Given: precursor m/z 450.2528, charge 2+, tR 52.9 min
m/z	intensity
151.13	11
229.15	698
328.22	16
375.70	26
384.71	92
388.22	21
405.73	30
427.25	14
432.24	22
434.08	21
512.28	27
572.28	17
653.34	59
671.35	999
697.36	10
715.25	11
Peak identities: 229.15 [y_2 +PL]; 328.22 [y_3 +V]; 572.28 [b_5]; 671.35 [b_6 +V]; 384.71 [b_7 2+ +P]; 653.34 [b_6-H2O]; 375.70 [b_7-H2O 2+]
ID: YHGLTVPL (prob. 90%)
PTMs: none
Formula: C43H66N10O11
Theoretical neutral mass: 898.4913 Da
Mass error: -0.2 ppm
Explained intensity: 92%
Backbone bonds with an ion: 3 of 7
Protein's organism: Homo sapiens
Observed mass: 898.491 Da
Residues whose order the peaks leave open: Y1-T5

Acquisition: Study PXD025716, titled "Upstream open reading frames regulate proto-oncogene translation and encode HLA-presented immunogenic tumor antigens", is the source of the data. The biological source of the sample is Homo sapiens. Experimental condition: material: CD34-enriched hematopoietic progenitor cells from mobilized blood; clinical group: benign (no hematological malignancy); extract: HLA class I peptides (W6/32 immunoaffinity); method: nano-LC-MS/MS, Orbitrap Fusion Lumos, CID, positive. The peptides under study were measured in the absence of a protease digestion step. Precursors were fragmented using CID.